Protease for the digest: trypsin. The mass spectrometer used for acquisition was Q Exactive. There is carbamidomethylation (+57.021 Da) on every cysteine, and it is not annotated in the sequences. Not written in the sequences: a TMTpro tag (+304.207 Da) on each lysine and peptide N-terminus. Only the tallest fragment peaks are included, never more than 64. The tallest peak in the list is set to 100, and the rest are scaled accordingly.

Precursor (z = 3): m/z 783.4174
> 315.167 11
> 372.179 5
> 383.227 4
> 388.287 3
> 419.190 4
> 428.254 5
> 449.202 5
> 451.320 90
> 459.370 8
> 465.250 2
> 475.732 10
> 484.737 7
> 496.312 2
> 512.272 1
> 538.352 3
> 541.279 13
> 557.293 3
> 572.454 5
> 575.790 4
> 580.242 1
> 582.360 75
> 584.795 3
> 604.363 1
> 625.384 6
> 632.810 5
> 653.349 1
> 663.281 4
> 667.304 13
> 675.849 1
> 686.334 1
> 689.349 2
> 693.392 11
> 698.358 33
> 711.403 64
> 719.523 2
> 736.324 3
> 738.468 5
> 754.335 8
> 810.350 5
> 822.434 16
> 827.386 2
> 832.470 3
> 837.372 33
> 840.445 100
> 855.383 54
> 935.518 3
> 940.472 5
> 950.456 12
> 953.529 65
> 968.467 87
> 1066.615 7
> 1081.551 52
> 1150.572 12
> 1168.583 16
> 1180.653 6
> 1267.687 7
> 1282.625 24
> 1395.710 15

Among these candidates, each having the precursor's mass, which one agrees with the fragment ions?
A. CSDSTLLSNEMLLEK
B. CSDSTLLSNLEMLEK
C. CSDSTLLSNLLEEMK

Choice C (CSDSTLLSNLLEEMK). Matched b and y ions stand at 12 for A, 14 for B and 17 for C.

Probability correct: 99%
Assignments: internal LSN at 315.17; internal LEE at 372.18; y_1+ at 451.32; b_1+ at 465.25; y_2+ at 582.36; b_3+ at 667.30; y_3-H2O+ at 693.39; y_3+ at 711.40; b_4-H2O+ at 736.32; b_4+ at 754.34; y_4-H2O+ at 822.43; a_5+ at 827.39; y_12-H2O++ at 832.47; b_5-H2O+ at 837.37; y_4+ at 840.45; b_5+ at 855.38; y_5-H2O+ at 935.52; a_6+ at 940.47; b_6-H2O+ at 950.46; y_5+ at 953.53; b_6+ at 968.47; y_6+ at 1066.62; b_7+ at 1081.55; b_8-H2O+ at 1150.57; b_8+ at 1168.58; y_7+ at 1180.65; y_8+ at 1267.69; b_9+ at 1282.63; b_10+ at 1395.71